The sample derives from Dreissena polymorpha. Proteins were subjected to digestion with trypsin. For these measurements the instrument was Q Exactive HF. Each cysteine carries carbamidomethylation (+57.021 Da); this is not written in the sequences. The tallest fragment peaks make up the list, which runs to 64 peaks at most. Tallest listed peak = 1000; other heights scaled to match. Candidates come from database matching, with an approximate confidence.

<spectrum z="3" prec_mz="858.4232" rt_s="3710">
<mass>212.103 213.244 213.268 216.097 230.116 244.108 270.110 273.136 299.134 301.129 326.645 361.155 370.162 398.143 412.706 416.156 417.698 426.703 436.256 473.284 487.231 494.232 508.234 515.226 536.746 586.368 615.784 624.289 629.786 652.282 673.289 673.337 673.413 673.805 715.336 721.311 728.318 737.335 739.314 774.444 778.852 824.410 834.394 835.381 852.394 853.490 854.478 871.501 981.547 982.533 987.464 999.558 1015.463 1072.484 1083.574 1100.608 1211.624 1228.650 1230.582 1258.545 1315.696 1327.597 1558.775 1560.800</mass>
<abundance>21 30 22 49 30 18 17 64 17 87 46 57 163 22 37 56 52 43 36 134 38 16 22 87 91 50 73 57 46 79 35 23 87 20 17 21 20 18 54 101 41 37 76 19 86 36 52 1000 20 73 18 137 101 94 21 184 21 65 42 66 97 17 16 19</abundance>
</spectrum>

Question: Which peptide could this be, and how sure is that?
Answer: HYDVHSLYGWSQTQPTSIGLQR, 99%

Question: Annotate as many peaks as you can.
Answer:
871.501	y8
1100.608	y10
370.162	b6(2+)
999.558	y9
473.284	y4
774.444	y7
1015.463	b8
1315.696	y12
1072.484	b9
536.746	b9(2+)
515.226	b4
301.129	b2
852.394	b7
652.282	b5
834.394	b7-H2O
982.533	y9-NH3
1228.650	y11
273.136	a2
361.155	b6-H2O(2+)
624.289	a5
416.156	b3
739.314	b6
854.478	y8-NH3
417.698	b7-H2O(2+)
586.368	y5
216.097	int(SQ)
326.645	b5(2+)
629.786	b10(2+)
426.703	b7(2+)
778.852	b13-H2O(2+)
487.231	a4
824.410	a7
436.256	y8(2+)
853.490	y8-H2O
230.116	int(QT)
398.143	b3-H2O
508.234	b8(2+)
1083.574	y10-NH3
721.311	b6-H2O
212.103	int(QT-H2O)
1211.624	y11-NH3
981.547	y9-H2O
728.318	b12-H2O(2+)
244.108	int(GW)
737.335	b12(2+)
987.464	a8
1327.597	b11-H2O

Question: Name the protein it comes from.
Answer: Maltase (DPMN_083432, A0A9D3Y8W0), residues 2455 to 2476.

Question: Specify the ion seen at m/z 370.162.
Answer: The ion b6(2+) gives the peak at m/z 370.162; it corresponds to the first 6 residues (HYDVHS), charge 2+.